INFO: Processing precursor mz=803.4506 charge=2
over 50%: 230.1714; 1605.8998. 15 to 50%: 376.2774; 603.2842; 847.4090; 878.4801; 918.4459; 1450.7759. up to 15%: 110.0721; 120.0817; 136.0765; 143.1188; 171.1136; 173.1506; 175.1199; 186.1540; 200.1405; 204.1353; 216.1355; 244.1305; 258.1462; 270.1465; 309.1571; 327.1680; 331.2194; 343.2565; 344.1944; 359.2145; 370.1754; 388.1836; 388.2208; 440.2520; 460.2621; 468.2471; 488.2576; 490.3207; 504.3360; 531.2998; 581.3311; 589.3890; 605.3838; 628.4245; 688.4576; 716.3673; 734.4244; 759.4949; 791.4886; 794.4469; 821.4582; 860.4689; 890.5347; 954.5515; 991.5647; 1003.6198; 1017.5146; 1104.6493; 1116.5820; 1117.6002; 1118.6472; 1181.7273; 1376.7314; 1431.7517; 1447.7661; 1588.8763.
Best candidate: [TMT6plex]-EEDIMAVVNK[TMT6plex] 99%
Modifications: a TMT 6/10/11-plex tag on the N-terminus and a TMT 6/10/11-plex tag on K10 | Chemical formula: C64[13C]8H122N14[15N]2O22S | Monoisotopic mass: 1604.8849 Da | Share of listed intensity explained: 64% | Cleavages seen: 9 of 9 | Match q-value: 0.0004 | Source protein: Co-chaperonin GroES (groES, Q0KDR8) | Position in protein: 87-96 | Organism: Cupriavidus necator | Observed mass: 1604.887 Da
Peak annotations: 230.1714 is intact tag | 331.2194 is a1 | 359.2145 is b1 | 376.2774 is y1 | 460.2621 is a2 | 488.2576 is b2 | 490.3207 is y2 | 589.3890 is y3 | 603.2842 is b3 | 688.4576 is y4 | 716.3673 is b4 | 759.4949 is y5 | 794.4469 is precursor-H2O 2+ | 847.4090 is b5 | 890.5347 is y6 | 918.4459 is b6 | 1003.6198 is y7 | 1017.5146 is b7 | 1116.5820 is b8 | 1118.6472 is y8 | 1605.8998 is precursor

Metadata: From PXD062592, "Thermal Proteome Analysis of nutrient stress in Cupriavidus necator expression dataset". The sample analysed here came from Cupriavidus necator H16. Sample conditions: strain: H16; material: cells. Proteolysis: trypsin. These spectra were measured on Q Exactive. Multiply charged fragments may be listed at their singly charged m/z, since the data were charge-deconvoluted.